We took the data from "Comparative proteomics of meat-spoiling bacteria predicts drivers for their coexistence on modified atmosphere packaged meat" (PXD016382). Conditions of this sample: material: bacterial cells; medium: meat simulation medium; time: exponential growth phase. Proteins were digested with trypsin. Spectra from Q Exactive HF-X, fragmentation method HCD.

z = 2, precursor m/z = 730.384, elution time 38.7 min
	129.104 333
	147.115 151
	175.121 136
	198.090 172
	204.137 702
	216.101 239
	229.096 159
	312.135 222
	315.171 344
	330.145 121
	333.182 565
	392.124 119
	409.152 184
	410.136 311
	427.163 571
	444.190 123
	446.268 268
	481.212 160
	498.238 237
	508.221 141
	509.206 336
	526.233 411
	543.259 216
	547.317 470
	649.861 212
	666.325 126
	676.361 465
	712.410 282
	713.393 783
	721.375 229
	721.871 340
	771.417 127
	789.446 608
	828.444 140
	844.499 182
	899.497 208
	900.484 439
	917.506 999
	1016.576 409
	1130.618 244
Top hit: GGTNNVQLETIEGK, 0.99
PTMs: none
Explained peaks:
	129.104 333 y1-H2O
	147.115 151 y1
	175.121 136 n/a
	198.090 172 b3-H2O
	204.137 702 y2
	216.101 239 b3
	229.096 159 int(NN)
	312.135 222 b4-H2O
	315.171 344 y3-H2O
	330.145 121 b4
	333.182 565 y3
	392.124 119 n/a
	409.152 184 n/a
	410.136 311 n/a
	427.163 571 b5-NH3
	444.190 123 b5
	446.268 268 y4
	481.212 160 n/a
	498.238 237 n/a
	508.221 141 n/a
	509.206 336 n/a
	526.233 411 b6-NH3
	543.259 216 b6
	547.317 470 y5
	649.861 212 n/a
	666.325 126 n/a
	676.361 465 y6
	712.410 282 n/a
	713.393 783 n/a
	721.375 229 p-H2O²⁺
	721.871 340 p-NH3²⁺
	771.417 127 n/a
	789.446 608 y7
	828.444 140 n/a
	844.499 182 n/a
	899.497 208 y8-H2O
	900.484 439 y8-NH3
	917.506 999 y8
	1016.576 409 y9
	1130.618 244 y10